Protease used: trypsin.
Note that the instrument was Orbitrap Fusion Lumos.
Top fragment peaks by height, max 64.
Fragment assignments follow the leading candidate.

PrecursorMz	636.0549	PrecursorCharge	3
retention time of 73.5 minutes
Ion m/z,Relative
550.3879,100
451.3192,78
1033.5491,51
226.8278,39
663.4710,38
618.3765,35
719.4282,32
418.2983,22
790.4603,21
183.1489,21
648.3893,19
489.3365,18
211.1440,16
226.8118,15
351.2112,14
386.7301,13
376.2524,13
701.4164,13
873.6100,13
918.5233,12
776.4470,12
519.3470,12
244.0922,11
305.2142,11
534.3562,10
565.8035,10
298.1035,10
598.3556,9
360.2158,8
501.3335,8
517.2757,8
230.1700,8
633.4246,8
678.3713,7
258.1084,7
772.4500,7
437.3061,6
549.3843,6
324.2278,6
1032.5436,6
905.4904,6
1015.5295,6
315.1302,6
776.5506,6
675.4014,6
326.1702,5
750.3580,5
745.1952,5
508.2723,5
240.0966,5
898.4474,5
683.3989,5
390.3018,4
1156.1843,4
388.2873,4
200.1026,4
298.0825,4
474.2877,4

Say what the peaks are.
| m/z | ion |
|---|---|
| 451.32 | y1 +K(tmtpro) |
| 550.39 | y2 +V |
| 663.47 | y3 +I |
| 776.55 | y4 +L |
| 873.61 | y5 +P |
| 437.31 | y5++ |
| 376.25 | b1 +(tmtpro)-A |
| 489.34 | b2 +L |
| 618.38 | b3 +E |
| 719.43 | b4 +T |
| 790.46 | b5 +A |
| 918.52 | b6 +Q |
| 1033.55 | b7 +D |
| 701.42 | b4-H2O |
| 772.45 | b5-H2O |
| 1015.53 | b7-H2O |
| 183.15 | PL-CO internal |
| 200.10 | AQ internal |
| 211.14 | PL internal |
| 244.09 | QD internal |
| 315.13 | AQD internal |
| 324.23 | PLI internal |
| 326.17 | DPL internal |
| 305.21 | intact tag |

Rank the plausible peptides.
1. (tmtpro)-ALETAQDPLIVK(tmtpro)	0.99